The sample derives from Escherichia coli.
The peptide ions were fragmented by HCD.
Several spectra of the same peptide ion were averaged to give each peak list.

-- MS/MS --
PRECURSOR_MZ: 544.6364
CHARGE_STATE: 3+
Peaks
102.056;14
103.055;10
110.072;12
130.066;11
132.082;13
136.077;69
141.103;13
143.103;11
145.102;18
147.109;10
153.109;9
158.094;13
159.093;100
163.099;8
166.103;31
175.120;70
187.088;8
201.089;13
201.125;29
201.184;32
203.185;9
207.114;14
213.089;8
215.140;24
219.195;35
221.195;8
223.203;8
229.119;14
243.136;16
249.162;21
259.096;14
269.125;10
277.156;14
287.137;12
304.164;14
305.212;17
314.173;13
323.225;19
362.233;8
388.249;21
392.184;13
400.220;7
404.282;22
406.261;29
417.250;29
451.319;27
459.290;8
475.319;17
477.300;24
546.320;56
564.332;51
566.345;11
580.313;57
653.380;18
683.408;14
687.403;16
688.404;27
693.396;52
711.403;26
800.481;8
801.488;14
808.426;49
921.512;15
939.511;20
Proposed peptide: [+304.2054]-TASFLDIYIER 99%
Mods: an iTRAQ 8-plex tag on the N-terminus; Elemental formula: C68[13C]7H118N17[15N]O22; Monoisotopic mass: 1630.8873 Da; Share of listed intensity explained: 55%; Bond coverage: 10 of 10; Protein's organism: Escherichia coli; Order not shown by the fragments: none
Annotation:
* 102.056 = imm E
* 136.077 = imm Y
* 158.094 = y(1)-NH3
* 175.120 = y(1)
* 201.125 = internal LD-CO
* 215.140 = internal IE-CO
* 229.119 = internal LD
* 243.136 = internal IE
* 249.162 = internal IY-CO
* 277.156 = internal IY
* 287.137 = y(2)-NH3
* 304.164 = y(2)
* 305.212 = whole tag
* 392.184 = internal DIY
* 400.220 = y(3)-NH3
* 406.261 = b(1)
* 417.250 = y(3)
* 459.290 = b(2)-H2O
* 477.300 = b(2)
* 546.320 = b(3)-H2O
* 564.332 = b(3)
* 580.313 = y(4)
* 683.408 = a(4)
* 693.396 = y(5)
* 711.403 = b(4)
* 808.426 = y(6)
* 921.512 = y(7)
* 939.511 = b(6)